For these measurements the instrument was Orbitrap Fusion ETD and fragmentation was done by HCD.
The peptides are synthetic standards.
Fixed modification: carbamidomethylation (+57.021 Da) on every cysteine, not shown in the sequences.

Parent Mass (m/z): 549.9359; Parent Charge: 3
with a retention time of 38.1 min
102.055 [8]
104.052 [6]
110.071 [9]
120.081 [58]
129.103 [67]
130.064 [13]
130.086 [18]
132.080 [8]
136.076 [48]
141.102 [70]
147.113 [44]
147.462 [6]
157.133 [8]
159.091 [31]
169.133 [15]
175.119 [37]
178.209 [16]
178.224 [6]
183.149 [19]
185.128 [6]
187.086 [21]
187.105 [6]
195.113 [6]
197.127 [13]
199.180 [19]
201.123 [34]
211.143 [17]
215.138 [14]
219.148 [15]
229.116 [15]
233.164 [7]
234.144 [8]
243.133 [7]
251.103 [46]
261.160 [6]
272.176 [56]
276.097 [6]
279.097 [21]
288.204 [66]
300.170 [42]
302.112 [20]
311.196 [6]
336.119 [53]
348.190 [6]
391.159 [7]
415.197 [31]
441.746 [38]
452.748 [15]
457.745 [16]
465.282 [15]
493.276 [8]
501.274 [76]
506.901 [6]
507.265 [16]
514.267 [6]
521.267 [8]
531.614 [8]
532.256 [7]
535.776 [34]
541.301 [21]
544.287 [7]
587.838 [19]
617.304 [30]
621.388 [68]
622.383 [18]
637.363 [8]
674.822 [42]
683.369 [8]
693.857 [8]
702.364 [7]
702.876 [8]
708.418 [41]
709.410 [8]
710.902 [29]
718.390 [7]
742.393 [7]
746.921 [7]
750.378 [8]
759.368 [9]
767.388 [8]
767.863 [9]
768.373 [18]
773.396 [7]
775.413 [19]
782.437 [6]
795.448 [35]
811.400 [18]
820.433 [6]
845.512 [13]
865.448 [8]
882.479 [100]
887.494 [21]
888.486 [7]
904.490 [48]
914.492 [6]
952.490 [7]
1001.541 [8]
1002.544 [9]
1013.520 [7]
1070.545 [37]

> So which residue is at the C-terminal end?
Arginine (R)

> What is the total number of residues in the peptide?
Residue count: 14.

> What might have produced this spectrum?
LWDYGMSSSPHVLR
Posterior probability: 0.99

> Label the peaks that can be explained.
882.479: y8 | 621.388: y5 | 288.204: y2 | 272.176: a2 | 336.119: int. DYG | 136.076: Y immonium | 300.170: b2 | 674.822: y12^2 | 708.418: y6 | 441.746: y8^2 | 1070.545: y10 | 175.119: y1 | 795.448: y7 | 535.776: y10^2 | 159.091: W immonium | 415.197: b3 | 617.304: y11^2 | 622.383: y5 M+1 | 507.265: y9^2 | 110.071: H immonium | 767.863: y13^2 | 709.410: y6 M+1 | 865.448: y8-17 | 1013.520: y9 | 104.052: M immonium | 311.196: y5^2 | 276.097: int. GMS

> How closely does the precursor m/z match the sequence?
Expected m/z 549.9364; deviation -1.0 ppm.

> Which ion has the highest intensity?
mz=882.479; ion=y8; description=the last 8 residues (SSSPHVLR), charge 1+

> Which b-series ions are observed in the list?
b2 and b3.